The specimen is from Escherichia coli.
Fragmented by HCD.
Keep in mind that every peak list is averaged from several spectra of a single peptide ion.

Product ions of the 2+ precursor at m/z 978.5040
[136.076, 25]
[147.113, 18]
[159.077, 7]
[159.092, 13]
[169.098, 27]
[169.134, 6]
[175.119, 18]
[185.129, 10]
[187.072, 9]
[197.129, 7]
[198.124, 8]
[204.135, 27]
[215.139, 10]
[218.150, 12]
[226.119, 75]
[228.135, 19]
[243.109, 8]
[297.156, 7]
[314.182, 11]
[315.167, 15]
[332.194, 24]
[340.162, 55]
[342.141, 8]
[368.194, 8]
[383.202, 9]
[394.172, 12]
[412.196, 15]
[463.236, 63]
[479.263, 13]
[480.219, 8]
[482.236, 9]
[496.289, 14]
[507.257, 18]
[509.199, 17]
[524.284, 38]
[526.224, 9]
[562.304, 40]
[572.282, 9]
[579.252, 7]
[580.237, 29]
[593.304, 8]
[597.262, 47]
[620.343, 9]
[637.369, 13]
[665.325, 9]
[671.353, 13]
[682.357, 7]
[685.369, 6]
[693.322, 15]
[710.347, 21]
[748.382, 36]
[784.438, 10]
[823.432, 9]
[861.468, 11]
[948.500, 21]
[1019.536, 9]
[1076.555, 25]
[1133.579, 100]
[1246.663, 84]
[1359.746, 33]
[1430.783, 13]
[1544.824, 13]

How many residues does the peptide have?
19 residues long.

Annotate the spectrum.
y1	147.113
a2	159.077
Imm-W	159.092
int(AP)	169.098
int(AI)	185.129
b2	187.072
int(PQ-CO)	198.124
y2	204.135
int(PQ)	226.119
int(IGG)	228.135
int(QN)	243.109
int(APQ)	297.156
y3-H2O	314.182
y3-NH3	315.167
y3	332.194
int(PQN)	340.162
b4-H2O	394.172
y4	463.236
b5-NH3	509.199
int(PQNAI)	524.284
b5	526.224
y5	562.304
b6-H2O	579.252
b6-NH3	580.237
b6	597.262
int(PQNAII)	637.369
a7	682.357
b7-NH3	693.322
b7	710.347
y6	748.382
b8	823.432
y7	861.468
y8	948.500
y9	1019.536
y10	1076.555
y11	1133.579
y12	1246.663
y13	1359.746
y14	1430.783
y15	1544.824

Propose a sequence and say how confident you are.
DAPQNAIIGGASLWVMQGK
How sure: secure, 99%

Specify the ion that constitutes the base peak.
What appears at m/z 1133.579 is y11, namely the last 11 residues (GGASLWVMQGK), charge 1+.